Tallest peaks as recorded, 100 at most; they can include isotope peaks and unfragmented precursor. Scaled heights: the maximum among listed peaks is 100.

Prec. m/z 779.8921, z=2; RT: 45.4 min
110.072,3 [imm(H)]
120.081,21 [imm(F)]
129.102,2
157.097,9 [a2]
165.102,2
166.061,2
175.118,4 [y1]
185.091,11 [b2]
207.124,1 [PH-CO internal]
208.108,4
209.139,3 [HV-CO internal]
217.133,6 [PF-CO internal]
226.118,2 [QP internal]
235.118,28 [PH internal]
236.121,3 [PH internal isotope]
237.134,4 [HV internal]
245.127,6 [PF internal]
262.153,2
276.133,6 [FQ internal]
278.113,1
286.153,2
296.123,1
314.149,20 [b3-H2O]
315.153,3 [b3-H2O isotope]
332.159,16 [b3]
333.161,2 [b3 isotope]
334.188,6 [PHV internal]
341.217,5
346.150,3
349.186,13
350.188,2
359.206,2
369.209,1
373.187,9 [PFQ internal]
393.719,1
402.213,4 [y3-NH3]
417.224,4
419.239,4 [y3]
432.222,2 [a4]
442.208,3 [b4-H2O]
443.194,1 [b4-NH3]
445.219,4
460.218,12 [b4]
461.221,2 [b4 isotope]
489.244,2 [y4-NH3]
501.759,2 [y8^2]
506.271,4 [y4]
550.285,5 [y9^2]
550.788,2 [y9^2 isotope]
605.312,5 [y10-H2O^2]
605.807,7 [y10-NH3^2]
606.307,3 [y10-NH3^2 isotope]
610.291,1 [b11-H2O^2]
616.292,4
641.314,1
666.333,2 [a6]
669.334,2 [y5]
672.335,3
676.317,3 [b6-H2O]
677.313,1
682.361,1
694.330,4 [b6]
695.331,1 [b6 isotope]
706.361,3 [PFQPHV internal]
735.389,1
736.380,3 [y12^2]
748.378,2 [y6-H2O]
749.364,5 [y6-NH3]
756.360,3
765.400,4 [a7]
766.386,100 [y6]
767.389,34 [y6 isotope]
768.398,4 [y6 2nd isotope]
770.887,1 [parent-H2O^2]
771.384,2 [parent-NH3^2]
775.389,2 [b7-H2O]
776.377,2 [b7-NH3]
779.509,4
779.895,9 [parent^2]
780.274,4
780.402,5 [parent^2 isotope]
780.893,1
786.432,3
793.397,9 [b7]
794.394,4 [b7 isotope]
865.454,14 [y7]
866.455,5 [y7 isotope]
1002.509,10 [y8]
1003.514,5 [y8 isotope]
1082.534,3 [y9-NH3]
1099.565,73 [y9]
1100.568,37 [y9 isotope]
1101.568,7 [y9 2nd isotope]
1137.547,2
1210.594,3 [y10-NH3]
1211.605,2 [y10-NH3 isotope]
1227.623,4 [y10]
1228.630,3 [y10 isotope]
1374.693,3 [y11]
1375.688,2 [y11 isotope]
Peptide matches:
#1 SPFQPHVPYSPFR - 99%
Chemical formula: C75H103N19O18
Cleavages seen: 11 of 12
Source protein: Protein LSM14 homolog B (LSM14B, Q9BX40)
Measured neutral mass: 1557.770 Da
Order not fixed by the main ion series: P11-F12

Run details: The origin of the sample is Homo sapiens. MS2 fragmentation method: HCD.